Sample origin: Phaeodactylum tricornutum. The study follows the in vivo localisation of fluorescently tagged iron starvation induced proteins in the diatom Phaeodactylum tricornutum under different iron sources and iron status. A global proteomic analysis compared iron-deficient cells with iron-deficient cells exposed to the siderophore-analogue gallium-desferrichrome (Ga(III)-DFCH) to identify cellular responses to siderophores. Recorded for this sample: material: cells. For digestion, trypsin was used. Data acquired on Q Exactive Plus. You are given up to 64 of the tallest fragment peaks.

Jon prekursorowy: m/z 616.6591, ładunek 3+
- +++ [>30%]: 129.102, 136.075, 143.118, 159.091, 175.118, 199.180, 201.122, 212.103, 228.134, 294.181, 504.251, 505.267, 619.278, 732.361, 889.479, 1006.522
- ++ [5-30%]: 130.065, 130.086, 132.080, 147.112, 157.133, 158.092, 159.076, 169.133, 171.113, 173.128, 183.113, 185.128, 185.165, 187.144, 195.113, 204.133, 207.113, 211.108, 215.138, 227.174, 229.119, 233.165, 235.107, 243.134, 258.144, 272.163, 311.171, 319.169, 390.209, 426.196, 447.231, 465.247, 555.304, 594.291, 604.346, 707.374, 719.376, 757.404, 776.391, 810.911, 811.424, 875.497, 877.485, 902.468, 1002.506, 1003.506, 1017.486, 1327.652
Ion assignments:
158.092 y1-17
175.118 y1
211.108 b2-17
228.134 b2
294.181 PPV internal
311.171 VPN internal
319.169 y3
390.209 y4
426.196 PNVD internal
447.231 y5
504.251 y6
604.346 PPVPNV internal
619.278 y7
732.361 y8
810.911 y17^2+
902.468 y10
1003.506 b10
1017.486 y11
1327.652 y14
ID: VQPPVPNVDGLLDGGASGR
Estimated probability: 99%
Alternatives: none close
Modifications: none | Elemental formula: C79H130N24O27 | Monoisotopic mass: 1846.9537 Da | Mass error: +0.9 ppm | Share of listed intensity explained: 40% | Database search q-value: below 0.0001 | Taxon: Phaeodactylum tricornutum